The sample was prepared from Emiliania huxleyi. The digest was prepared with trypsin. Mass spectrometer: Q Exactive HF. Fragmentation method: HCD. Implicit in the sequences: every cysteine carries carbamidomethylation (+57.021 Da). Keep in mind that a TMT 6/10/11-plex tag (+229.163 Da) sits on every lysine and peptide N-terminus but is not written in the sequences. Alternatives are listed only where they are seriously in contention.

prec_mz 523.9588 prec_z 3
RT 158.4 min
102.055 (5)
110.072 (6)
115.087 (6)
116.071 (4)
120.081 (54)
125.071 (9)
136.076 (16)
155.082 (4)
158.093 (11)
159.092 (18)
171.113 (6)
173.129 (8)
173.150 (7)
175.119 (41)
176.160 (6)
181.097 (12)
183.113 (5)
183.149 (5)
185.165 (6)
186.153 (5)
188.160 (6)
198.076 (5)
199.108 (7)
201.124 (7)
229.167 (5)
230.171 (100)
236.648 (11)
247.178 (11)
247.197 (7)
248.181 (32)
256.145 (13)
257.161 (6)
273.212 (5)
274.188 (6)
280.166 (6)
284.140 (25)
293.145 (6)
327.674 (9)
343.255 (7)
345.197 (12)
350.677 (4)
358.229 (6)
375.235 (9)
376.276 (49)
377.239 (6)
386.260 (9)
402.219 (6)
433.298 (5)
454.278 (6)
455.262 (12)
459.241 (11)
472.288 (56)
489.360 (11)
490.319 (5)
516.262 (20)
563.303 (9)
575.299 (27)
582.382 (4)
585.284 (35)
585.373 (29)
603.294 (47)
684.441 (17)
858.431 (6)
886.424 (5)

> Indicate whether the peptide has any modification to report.
The answer is no.

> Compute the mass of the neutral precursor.
1568.855 Da, which is the difference m/z − 1.00728 multiplied by 3.

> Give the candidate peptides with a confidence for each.
DGGGSPWVLPTVR
Posterior probability: 0.99

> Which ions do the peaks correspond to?
cleaved tag at 230.171 | y4 at 472.288 | b5 at 603.294 | y1 at 175.119 | b5-H2O at 585.284 | y5 at 585.373 | a5 at 575.299 | b4 at 516.262 | immonium W at 159.092 | y6 at 684.441 | b1 at 345.197 | y4-NH3 at 455.262 | y4^2 at 236.648 | b3 at 459.241 | y1-NH3 at 158.093 | y3 at 375.235 | y2 at 274.188 | y2-NH3 at 257.161 | y4-H2O at 454.278 | a7 at 858.431 | b2 at 402.219 | b7 at 886.424

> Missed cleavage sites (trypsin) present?
No, none.

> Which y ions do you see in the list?
y1, y2, y3, y4, y5 and y6.